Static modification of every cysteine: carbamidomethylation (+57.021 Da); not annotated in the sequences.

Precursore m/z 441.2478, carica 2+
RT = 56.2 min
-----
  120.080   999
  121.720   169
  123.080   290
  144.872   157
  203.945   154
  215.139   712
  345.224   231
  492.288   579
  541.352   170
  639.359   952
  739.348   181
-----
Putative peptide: EIFFLGR [secure]
Elemental formula: C43H64N10O10 | Theoretical neutral mass: 880.4807 Da | Error: +0.4 ppm | Organism: Amycolatopsis mediterranei
Fragment matches: 120.080: imm F, 215.139: a(2), 345.224: y(3), 492.288: y(4), 639.359: y(5)

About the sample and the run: The sample was sourced from Amycolatopsis mediterranei S699. Digestion was done with trypsin. Spectrometer: Q Exactive.